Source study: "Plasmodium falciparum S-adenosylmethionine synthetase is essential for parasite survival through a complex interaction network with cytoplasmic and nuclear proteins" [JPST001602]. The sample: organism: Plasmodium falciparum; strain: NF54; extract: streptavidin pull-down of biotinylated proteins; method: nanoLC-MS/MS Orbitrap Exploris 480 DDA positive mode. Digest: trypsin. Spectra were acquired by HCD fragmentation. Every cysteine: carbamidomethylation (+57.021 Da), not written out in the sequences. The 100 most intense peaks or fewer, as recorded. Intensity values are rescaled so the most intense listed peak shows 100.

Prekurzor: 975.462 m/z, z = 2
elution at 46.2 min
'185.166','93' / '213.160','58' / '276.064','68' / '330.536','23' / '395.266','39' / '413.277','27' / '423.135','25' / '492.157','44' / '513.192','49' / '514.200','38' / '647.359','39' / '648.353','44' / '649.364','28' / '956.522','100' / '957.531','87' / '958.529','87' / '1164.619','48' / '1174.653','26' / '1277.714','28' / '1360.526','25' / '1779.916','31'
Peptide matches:
- CDFSYICEIQNLFIK, 90%
Formula: C88H132N20O26S2; Intensity explained: 21%; Bond coverage: 4 of 14; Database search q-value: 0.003; Precursor neutral mass: 1948.909 Da; Residues whose order the peaks leave open: C1-D2, S4-Y5, C7-K15
Ion assignments: b2+ at 276.064, b3+ at 423.135, b4-H2O+ at 492.157, y9+ at 1164.619, y10+ at 1277.714